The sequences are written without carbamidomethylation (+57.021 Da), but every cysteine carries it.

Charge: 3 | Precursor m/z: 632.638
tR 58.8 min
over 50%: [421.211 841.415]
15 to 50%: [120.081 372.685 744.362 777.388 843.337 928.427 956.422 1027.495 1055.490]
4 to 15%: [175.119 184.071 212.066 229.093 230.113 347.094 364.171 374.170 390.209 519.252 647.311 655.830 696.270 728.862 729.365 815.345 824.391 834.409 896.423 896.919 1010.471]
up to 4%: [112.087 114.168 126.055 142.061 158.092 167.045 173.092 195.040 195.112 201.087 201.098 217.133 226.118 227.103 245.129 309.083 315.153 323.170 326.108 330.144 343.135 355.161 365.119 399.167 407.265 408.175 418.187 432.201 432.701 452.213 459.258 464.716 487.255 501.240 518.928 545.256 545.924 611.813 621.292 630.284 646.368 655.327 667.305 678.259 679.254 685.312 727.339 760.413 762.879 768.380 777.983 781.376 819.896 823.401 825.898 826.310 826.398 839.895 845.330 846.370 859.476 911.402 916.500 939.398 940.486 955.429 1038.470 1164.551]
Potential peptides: no peptide assigned

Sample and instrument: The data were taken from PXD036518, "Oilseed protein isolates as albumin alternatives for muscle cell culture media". The study tests bulk oilseed protein isolates from rapeseed, cottonseed and soybean as cheap replacements for recombinant albumin in serum-free media for bovine muscle stem cells. The isolates were characterized by shotgun proteomics to relate their protein composition to their function in culture. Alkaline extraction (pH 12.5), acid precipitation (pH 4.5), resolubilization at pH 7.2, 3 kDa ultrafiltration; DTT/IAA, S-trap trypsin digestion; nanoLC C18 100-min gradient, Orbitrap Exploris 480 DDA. The sample: organism: Glycine max; material: soybean protein isolate; extract: alkaline extraction, acid precipitation, soluble at pH 7.2, ultrafiltration 3 kDa. Proteins were digested with trypsin. Instrument = Orbitrap Exploris 480; fragmentation = HCD.